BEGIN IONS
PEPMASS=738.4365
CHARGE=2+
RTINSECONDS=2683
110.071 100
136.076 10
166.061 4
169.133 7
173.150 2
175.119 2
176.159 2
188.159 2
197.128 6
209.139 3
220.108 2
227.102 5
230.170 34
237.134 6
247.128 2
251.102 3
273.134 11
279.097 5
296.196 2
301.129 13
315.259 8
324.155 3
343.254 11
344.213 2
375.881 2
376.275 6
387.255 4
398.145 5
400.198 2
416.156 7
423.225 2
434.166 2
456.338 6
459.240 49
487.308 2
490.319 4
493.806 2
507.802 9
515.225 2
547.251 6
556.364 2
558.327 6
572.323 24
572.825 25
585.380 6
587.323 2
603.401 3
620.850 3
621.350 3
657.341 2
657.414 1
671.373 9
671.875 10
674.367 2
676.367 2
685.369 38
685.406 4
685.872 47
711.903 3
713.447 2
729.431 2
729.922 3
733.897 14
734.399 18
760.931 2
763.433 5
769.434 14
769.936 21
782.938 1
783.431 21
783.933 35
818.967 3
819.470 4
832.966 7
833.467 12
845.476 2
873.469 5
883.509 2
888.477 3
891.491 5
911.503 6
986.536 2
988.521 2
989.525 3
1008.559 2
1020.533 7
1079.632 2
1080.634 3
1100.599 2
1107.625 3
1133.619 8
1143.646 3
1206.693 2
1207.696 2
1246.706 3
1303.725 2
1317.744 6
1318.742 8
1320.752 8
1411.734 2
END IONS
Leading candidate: [TMT6plex]-IIEQC[Carbamidomethyl]LNK[TMT6plex]
P(correct): 0.90
Lower-ranked matches: none
Precursor error: +0.1 ppm | Backbone bonds with an ion: 7 of 7 | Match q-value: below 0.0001 | Protein match: NADH dehydrogenase [ubiquinone] iron-sulfur protein 2, mitochondrial (Ndufs2, Q91WD5) | Residues: 343-350 | Protein's organism: Mus musculus | Residues the ladder does not order: none
Fragment matches: 230.170 (tag ion); 315.259 (a1); 343.254 (b1); 376.275 (y1); 456.338 (b2); 490.319 (y2); 585.380 (b3); 603.401 (y3); 729.431 (prec-H2O++); 729.922 (prec-NH3++); 763.433 (y4); 845.476 (a5); 873.469 (b5); 891.491 (y5); 1020.533 (y6); 1100.599 (b7); 1133.619 (y7)
Further peaks fit a co-eluting peptide: [TMT6plex]-GGDPTK[TMT6plex]EPEPVVHYDI (3+), giving 247.128 (y2); 344.213 (b2); 459.240 (b3); 547.251 (y4); 657.341 (b5); 1143.646 (b7)

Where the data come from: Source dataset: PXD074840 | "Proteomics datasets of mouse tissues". Sample: Mus musculus. Recorded for this sample: strain: C57BL/6N; sex: male and female mixed in TMT set. Digestion protease: trypsin. Fragment spectra were generated by HCD and measured on Orbitrap Exploris 240.